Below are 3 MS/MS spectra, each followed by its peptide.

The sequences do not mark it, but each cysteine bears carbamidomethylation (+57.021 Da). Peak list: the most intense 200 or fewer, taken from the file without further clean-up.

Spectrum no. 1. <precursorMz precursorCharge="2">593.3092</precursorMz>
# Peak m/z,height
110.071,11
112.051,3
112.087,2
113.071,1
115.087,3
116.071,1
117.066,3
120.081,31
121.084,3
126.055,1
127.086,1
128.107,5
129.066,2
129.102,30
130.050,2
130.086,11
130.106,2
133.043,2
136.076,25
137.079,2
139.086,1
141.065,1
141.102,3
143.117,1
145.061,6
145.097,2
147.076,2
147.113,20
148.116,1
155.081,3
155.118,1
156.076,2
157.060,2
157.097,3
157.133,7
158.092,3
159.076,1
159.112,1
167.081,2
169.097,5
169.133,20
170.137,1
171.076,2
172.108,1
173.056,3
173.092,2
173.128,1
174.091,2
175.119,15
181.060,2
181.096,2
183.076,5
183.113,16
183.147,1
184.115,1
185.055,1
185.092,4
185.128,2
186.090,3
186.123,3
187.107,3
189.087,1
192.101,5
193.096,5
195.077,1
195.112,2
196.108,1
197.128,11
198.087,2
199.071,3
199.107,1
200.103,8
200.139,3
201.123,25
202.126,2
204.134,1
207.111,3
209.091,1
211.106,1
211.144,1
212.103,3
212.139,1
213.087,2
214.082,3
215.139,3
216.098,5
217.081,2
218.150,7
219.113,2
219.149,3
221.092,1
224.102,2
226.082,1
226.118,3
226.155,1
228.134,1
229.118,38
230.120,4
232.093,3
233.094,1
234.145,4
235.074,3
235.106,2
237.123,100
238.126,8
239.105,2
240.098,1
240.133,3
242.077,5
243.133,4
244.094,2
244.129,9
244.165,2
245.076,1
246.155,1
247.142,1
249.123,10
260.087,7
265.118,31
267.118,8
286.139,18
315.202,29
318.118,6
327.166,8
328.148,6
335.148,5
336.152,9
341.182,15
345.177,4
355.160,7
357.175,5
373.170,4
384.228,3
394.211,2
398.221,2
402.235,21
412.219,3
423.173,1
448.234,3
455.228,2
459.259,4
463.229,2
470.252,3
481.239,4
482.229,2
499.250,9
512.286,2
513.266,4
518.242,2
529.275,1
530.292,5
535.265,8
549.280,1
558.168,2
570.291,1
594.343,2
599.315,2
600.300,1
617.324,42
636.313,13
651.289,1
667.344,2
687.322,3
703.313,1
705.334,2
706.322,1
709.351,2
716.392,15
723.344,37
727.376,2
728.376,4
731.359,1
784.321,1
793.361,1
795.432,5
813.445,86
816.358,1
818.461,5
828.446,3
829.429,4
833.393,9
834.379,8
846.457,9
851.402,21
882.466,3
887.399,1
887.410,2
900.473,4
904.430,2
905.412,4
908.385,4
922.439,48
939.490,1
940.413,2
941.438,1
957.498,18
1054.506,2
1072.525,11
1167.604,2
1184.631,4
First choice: LDGSPVSQSPAK, probability 99%
Marked peaks:
147.113	y1
218.150	y2
315.202	y3
402.235	y4
530.292	y5
617.324	y6
716.392	y7
813.445	y8
900.473	y9
957.498	y10
1072.525	y11
229.118	b2
286.139	b3
373.170	b4
129.102	y1-H2O
130.086	y1-NH3
200.139	y2-H2O
384.228	y4-H2O
512.286	y5-H2O
513.266	y5-NH3
599.315	y6-H2O
600.300	y6-NH3
795.432	y8-H2O
398.221	y8-H2O++
882.466	y9-H2O
939.490	y10-H2O
470.252	y10-H2O++
1054.506	y11-H2O
211.106	b2-H2O
355.160	b4-H2O
201.123	a2
345.177	a4
242.077	DGS-H2O internal
260.087	DGS internal
341.182	GSPV internal
412.219	PVSQ internal
499.250	PVSQS internal
130.106	y1-H2O 13C
148.116	y1 13C
202.126	a2 13C
230.120	b2 13C

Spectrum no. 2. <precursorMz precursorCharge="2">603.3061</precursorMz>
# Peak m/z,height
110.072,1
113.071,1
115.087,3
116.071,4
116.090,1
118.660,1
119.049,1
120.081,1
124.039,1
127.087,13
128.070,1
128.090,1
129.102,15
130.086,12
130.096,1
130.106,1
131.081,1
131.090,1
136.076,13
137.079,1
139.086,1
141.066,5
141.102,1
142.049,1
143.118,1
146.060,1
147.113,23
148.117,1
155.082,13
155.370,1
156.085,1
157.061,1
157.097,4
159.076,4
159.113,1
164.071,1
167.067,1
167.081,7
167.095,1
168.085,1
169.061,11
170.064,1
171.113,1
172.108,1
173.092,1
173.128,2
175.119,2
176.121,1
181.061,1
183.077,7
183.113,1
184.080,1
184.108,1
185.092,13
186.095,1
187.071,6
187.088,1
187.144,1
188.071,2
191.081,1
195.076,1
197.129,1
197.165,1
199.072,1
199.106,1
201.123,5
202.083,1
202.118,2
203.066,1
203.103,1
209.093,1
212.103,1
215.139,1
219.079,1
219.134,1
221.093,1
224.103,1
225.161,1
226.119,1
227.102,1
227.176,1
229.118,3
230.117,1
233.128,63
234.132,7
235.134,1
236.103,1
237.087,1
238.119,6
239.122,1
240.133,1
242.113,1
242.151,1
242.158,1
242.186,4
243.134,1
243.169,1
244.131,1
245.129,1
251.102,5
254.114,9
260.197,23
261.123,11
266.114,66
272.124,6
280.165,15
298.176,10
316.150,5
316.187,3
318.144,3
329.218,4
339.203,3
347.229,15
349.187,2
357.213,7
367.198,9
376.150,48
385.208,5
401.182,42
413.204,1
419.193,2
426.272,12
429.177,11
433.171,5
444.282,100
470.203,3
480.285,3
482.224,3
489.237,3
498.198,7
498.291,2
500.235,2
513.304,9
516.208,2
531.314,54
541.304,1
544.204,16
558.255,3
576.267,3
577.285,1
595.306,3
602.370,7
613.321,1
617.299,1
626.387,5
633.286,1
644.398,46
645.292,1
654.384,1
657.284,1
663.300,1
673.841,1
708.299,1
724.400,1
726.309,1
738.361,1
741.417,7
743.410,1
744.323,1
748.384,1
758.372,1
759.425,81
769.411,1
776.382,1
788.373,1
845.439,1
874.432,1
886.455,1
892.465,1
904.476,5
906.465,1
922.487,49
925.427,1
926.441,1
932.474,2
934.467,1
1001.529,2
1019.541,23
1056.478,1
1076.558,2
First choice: EGPYDLSPSLK, probability 99%
Marked peaks:
147.113	y1
260.197	y2
347.229	y3
444.282	y4
531.314	y5
644.398	y6
759.425	y7
922.487	y8
1019.541	y9
1076.558	y10
187.071	b2
129.102	y1-H2O
130.086	y1-NH3
242.186	y2-H2O
243.169	y2-NH3
329.218	y3-H2O
426.272	y4-H2O
513.304	y5-H2O
626.387	y6-H2O
741.417	y7-H2O
904.476	y8-H2O
1001.529	y9-H2O
169.061	b2-H2O
266.114	b3-H2O
429.177	b4-H2O
544.204	b5-H2O
657.284	b6-H2O
744.323	b7-H2O
159.076	a2
127.087	GP-CO internal
155.082	GP internal
157.097	SP-CO internal
167.081	SP-H2O internal
173.128	LS-CO internal
183.113	LS-H2O internal
185.092	SP internal
201.123	LS internal
229.118	DL internal
233.128	PY-CO internal
254.114	SPS-H2O internal
261.123	PY internal
272.124	SPS internal
280.165	LSP-H2O internal
298.176	LSP internal
316.150	DLS internal
318.144	GPY internal
376.150	PYD internal
385.208	LSPS internal
413.204	DLSP internal
433.171	GPYD internal
489.237	PYDL internal
576.267	PYDLS internal
136.076	Imm-Y
128.090	GP-CO internal 13C
130.106	y1-H2O 13C
137.079	Imm-Y 13C
148.117	y1 13C
156.085	GP internal 13C
168.085	SP-H2O internal 13C
170.064	b2-H2O 13C
186.095	SP internal 13C
234.132	PY-CO internal 13C
235.134	PY-CO internal 13C2

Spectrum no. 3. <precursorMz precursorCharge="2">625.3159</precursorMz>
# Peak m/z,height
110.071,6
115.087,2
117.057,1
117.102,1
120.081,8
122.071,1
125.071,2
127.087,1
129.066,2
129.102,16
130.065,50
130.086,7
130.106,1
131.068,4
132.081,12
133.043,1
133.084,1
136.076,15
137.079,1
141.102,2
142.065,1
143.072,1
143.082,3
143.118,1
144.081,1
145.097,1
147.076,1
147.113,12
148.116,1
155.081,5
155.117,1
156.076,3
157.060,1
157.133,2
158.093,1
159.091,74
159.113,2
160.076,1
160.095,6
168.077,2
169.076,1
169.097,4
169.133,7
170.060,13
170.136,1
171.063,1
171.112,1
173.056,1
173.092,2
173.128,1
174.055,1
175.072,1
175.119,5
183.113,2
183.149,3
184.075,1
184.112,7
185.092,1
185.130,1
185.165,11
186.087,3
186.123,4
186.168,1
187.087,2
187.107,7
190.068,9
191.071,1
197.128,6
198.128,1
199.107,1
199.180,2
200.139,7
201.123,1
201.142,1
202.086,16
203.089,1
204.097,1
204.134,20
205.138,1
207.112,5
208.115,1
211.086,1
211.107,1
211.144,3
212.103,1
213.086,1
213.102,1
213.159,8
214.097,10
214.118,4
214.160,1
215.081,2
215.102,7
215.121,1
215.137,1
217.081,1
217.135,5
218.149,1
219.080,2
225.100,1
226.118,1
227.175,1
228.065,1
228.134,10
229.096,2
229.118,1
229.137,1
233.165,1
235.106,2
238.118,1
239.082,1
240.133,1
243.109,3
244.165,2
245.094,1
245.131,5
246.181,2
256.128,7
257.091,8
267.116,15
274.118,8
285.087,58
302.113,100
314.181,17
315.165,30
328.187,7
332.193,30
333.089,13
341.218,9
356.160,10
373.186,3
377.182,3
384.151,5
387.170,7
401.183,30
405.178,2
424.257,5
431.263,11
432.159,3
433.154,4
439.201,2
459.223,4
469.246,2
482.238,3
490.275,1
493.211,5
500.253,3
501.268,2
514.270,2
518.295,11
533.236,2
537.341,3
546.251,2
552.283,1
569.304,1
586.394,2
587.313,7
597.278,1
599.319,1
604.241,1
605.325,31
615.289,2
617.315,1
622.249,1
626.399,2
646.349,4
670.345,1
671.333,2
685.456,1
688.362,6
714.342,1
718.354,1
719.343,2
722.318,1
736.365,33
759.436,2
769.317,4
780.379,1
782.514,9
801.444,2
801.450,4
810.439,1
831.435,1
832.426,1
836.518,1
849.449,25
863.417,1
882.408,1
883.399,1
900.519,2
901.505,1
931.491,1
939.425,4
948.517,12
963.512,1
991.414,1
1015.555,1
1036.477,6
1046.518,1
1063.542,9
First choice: WDVLMSSVQGK, probability 99%
Marked peaks:
147.113	y1
204.134	y2
332.193	y3
431.263	y4
518.295	y5
605.325	y6
736.365	y7
849.449	y8
948.517	y9
1063.542	y10
302.113	b2
401.183	b3
514.270	b4
129.102	y1-H2O
130.086	y1-NH3
186.123	y2-H2O
187.107	y2-NH3
314.181	y3-H2O
315.165	y3-NH3
501.268	y5-NH3
587.313	y6-H2O
718.354	y7-H2O
719.343	y7-NH3
831.435	y8-H2O
832.426	y8-NH3
931.491	y9-NH3
1046.518	y10-NH3
274.118	a2
373.186	a3
147.076	SS-CO internal
157.060	SS-H2O internal
158.093	QG-CO internal
175.072	SS internal
185.165	VL-CO internal
186.087	QG internal
200.139	VQ-CO internal
213.159	VL internal
215.102	DV internal
217.135	LM-CO internal
219.080	MS internal
228.134	VQ internal
245.131	LM internal
328.187	DVL internal
405.178	MSSV internal
459.223	DVLM internal
159.091	Imm-W
130.106	y1-H2O 13C
148.116	y1 13C
160.095	Imm-W 13C
186.168	VL-CO internal 13C
201.142	VQ-CO internal 13C
205.138	y2 13C
214.160	VL internal 13C
229.137	VQ internal 13C

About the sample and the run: The study's record names Spodoptera frugiperda and Trichoplusia ni. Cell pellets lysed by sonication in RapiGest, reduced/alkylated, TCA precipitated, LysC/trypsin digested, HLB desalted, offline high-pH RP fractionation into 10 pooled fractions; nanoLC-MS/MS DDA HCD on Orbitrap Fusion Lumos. Enzyme: trypsin. Fragment peaks have been charge-reduced to 1+ wherever their charge could be determined.